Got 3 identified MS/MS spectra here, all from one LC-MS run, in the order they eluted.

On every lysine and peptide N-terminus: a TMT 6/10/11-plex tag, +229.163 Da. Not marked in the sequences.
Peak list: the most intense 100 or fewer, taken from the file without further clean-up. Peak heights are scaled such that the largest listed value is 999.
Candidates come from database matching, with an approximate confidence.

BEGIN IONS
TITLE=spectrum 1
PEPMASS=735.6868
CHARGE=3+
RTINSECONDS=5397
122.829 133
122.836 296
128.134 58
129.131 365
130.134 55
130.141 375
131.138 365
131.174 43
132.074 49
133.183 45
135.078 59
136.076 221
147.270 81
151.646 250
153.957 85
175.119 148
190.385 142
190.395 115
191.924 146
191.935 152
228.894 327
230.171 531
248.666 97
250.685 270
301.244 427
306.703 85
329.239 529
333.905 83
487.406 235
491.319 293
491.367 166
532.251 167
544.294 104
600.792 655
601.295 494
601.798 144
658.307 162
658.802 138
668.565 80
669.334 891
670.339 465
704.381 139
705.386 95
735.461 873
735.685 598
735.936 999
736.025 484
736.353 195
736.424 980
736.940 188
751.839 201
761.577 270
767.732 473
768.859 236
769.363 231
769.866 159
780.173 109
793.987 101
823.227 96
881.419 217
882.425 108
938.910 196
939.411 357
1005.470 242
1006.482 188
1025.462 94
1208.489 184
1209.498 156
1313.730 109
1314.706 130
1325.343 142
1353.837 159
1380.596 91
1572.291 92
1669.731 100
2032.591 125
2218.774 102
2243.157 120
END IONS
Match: VPYDADDYRPDPAYYR
Confidence: very likely
Other possibilities: none close
Error: +0.4 ppm; Explained intensity: 50%; Bonds covered: 7 of 15
Annotated peaks: 669.334 is y5, 600.792 is y9^2, 735.685 is parent^3, 230.171 is whole tag, 329.239 is b1, 601.295 is y9^2+i, 736.025 is parent^3+i, 670.339 is y5+i, 301.244 is a1, 130.141 is reporter, 129.131 is reporter, 131.138 is reporter, 939.411 is y15^2+i, 1005.470 is b7, 768.859 is b11^2, 769.363 is b11^2+i, 136.076 is immonium Y, 881.419 is y7, 938.910 is y15^2, 736.353 is parent^3+2i, 1006.482 is b7+i, 532.251 is internal-DYRP, 658.307 is y10^2, 769.866 is b11^2+2i, 175.119 is y1, 601.798 is y9^2+2i, 704.381 is b4, 882.425 is y7+i, 705.386 is b4+i, 128.134 is reporter, 130.134 is reporter

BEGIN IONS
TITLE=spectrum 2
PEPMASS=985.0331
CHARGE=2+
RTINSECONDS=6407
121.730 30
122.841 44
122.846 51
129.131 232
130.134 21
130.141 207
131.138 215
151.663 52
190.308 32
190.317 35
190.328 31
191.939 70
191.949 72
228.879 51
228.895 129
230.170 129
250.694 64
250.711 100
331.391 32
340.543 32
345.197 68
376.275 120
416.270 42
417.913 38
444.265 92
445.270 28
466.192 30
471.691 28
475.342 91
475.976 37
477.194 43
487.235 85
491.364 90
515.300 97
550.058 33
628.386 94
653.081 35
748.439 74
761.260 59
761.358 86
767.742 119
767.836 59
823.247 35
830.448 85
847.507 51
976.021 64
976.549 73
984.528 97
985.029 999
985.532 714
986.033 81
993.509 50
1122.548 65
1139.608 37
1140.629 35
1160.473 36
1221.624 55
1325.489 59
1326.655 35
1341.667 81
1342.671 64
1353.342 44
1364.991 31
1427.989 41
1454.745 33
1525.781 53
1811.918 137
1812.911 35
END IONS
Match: DVALSDYEVGSEVK
Confidence: near certain
Other possibilities: none close
Error: +3.0 ppm; Explained intensity: 65%; Bonds covered: 10 of 13; From protein: Large ribosomal subunit protein uL3 (rplC, A0AAX0K0T1)
Annotated peaks: 985.029 is parent^2, 985.532 is parent^2+i, 129.131 is reporter, 131.138 is reporter, 130.141 is reporter, 230.170 is whole tag, 376.275 is y1, 515.300 is b3, 628.386 is b4, 444.265 is b2, 475.342 is y2, 830.448 is b6, 986.033 is parent^2+2i, 1341.667 is y10, 748.439 is y5, 976.549 is y7, 345.197 is b1, 1122.548 is b8, 1342.671 is y10+i, 976.021 is parent-H2O^2, 1221.624 is b9, 1525.781 is y12, 847.507 is y6, 993.509 is b7, 416.270 is a2, 1139.608 is y8, 1454.745 is y11, 445.270 is b2+i, 130.134 is reporter

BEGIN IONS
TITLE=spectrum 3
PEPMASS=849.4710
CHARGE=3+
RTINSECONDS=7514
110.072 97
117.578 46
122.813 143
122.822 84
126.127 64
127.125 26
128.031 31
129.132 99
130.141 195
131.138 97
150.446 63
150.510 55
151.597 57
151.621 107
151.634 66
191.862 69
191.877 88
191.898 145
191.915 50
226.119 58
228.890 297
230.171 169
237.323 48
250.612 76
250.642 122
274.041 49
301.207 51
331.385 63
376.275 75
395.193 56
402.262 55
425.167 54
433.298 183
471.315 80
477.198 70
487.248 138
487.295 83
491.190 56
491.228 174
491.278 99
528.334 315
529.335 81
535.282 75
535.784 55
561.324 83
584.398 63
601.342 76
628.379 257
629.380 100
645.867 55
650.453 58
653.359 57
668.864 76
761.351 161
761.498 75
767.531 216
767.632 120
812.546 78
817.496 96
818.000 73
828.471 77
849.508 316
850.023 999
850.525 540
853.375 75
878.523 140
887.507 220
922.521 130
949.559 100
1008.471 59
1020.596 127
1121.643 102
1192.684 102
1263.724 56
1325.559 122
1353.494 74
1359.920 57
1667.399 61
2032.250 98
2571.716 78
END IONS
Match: GLQPPAEM(ox)ITAATAAHIPVLGSR
Confidence: very likely
Other possibilities: none close
Error: +0.9 ppm; Explained intensity: 26%; Bonds covered: 9 of 22; From protein: HPr kinase/phosphorylase (hprK, A0A0D6UBQ1)
Annotated peaks: 528.334 is b3, 628.379 is y6, 130.141 is reporter, 230.171 is whole tag, 878.523 is y8, 922.521 is b7, 1020.596 is y10, 1121.643 is y11, 1192.684 is y12, 949.559 is y9, 629.380 is y6+i, 129.132 is reporter, 131.138 is reporter, 110.072 is immonium H, 561.324 is y11^2, 529.335 is b3+i, 126.127 is reporter, 395.193 is internal-PPAE, 1263.724 is y13, 127.125 is reporter

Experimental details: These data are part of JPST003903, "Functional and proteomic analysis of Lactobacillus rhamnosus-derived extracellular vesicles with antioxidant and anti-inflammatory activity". The biological source of the sample is Lacticaseibacillus rhamnosus. Vesicles lysed in 8 M urea, reduced with DTT, alkylated with iodoacetamide, trypsin digested, C18 desalted, TMT 6-plex labelled and pooled; nano-LC on PepMap C18 50 cm, 180 min gradient, Orbitrap Exploris 480. Sample details: strain: BS-Pro-8 (KCTC 15876BP); material: bacterial vesicles (extracellular vesicles and cell-derived vesicles, pooled); method: TMT 6-plex, nano-LC C18, Orbitrap Exploris 480; tmt channels: extracellular vesicles and cell-derived vesicles. The enzyme used for digestion was trypsin. Fragmentation: HCD.